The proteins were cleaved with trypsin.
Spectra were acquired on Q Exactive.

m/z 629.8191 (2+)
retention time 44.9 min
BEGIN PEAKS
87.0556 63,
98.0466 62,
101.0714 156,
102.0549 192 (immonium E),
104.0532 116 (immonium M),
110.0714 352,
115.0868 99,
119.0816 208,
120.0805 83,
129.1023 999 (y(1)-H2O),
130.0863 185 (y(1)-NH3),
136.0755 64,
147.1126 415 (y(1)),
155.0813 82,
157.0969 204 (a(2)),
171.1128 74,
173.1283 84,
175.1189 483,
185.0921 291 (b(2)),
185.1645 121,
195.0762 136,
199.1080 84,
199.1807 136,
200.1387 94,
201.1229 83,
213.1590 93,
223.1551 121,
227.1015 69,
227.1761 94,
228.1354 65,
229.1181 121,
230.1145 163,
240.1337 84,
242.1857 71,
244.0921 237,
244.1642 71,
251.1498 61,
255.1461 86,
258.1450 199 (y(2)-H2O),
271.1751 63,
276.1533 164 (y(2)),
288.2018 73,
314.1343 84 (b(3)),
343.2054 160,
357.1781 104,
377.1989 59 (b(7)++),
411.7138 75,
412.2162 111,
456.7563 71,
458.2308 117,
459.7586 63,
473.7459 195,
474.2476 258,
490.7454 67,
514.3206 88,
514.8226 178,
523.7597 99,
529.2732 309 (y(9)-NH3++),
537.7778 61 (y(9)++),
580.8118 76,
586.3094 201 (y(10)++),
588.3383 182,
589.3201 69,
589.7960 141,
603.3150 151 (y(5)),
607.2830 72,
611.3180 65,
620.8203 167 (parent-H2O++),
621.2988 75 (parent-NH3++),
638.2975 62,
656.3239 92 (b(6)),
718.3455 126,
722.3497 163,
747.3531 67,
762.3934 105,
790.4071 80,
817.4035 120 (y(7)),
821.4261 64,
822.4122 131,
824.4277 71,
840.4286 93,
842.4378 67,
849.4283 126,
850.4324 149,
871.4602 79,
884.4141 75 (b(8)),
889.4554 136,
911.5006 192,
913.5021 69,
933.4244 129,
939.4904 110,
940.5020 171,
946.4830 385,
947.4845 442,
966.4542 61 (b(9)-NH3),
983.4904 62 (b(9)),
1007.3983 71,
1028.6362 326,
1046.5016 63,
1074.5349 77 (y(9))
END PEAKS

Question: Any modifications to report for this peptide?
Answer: No modifications to list.

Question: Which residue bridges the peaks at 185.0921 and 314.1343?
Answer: The residue matching the gap of 129.0422 is glutamate (E), residue mass 129.0426.

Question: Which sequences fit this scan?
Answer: {"SPEKDVPMVEK": "high"}

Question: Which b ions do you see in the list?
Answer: b2, b3, b6, b7, b8 and b9.

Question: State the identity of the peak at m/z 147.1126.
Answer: The peak at m/z 147.1126 is y(1): the last residue (K), charge 1+.

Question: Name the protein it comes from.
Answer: AP-3 complex subunit delta-1 (AP3D1, O14617, Homo sapiens), residues 829 to 839.

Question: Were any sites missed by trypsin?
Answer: The enzyme failed to cut after K4, giving a count of 1.